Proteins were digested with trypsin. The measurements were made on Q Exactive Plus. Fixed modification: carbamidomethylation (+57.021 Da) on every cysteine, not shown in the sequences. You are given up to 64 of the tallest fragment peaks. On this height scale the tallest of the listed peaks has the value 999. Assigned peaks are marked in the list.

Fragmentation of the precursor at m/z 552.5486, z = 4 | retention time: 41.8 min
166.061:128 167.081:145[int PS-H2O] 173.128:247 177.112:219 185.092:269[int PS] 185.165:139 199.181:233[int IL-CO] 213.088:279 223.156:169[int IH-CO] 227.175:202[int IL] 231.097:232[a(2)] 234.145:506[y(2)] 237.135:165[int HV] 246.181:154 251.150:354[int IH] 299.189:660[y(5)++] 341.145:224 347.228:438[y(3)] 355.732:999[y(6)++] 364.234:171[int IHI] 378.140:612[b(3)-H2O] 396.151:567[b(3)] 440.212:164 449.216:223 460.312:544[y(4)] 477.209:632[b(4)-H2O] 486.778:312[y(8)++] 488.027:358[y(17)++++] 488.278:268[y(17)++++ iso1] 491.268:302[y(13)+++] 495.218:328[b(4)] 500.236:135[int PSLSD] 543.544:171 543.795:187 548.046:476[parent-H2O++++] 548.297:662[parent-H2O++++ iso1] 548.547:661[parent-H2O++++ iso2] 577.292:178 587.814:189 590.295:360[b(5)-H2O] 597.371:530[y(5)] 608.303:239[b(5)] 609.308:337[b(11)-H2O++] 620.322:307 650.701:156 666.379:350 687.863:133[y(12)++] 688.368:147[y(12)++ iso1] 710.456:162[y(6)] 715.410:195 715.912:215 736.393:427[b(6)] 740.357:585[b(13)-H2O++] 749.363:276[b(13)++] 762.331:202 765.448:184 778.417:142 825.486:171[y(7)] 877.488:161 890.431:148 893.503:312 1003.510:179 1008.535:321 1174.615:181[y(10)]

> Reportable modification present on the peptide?
None.

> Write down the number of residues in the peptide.
Number of residues: 19.

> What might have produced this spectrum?
- EEHVLKPSLSDFDIHILSK [99%]